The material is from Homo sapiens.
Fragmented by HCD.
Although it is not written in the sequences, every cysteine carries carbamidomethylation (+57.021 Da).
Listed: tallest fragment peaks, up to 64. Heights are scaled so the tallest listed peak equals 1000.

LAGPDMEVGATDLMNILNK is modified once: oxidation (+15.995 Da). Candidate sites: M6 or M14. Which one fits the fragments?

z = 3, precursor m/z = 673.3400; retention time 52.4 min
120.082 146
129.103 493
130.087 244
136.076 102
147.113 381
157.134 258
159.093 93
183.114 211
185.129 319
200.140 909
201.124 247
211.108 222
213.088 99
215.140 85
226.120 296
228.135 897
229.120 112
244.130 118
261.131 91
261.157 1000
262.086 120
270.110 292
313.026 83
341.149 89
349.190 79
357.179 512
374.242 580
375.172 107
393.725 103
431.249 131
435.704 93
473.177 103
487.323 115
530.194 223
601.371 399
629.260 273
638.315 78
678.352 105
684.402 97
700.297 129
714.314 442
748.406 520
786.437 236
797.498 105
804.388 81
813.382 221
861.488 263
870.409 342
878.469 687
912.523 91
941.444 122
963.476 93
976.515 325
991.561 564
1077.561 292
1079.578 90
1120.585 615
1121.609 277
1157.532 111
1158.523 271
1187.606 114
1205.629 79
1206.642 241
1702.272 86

Compatible with b7+ at 714.314, y6+ at 748.406 and b9+ at 870.409: M14. Not compatible: M6. Modified at M14: LAGPDMEVGATDLM[Oxidation]NILNK.

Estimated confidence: 98%
Peaks accounted for: 147.113 = y1+ +K, 261.157 = y2+ +N, 374.242 = y3+ +L, 487.323 = y4+ +I, 601.371 = y5+ +N, 748.406 = y6+ +M[Oxidation], 861.488 = y7+ +L, 431.249 = y7++, 976.515 = y8+ +D, 1077.561 = y9+ +T, 1205.629 = y11+ +GA, 185.129 = b2+ +LA, 714.314 = b7+, 813.382 = b8+ +V, 870.409 = b9+ +G, 941.444 = b10+ +A, 1157.532 = b12+ +TD, 129.103 = y1-H2O+, 130.087 = y1-NH3+, 244.130 = y2-NH3+, 684.402 = y6-CH4SO+, 912.523 = y8-CH4SO+, 1187.606 = y11-H2O+, 157.134 = a2+, 226.120 = int. AGP, 228.135 = int. VGA, 270.110 = int. GPD, 341.149 = int. AGPD, 357.179 = int. EVGA, 375.172 = int. LM[Oxidation]N, 629.260 = int. PDMEVG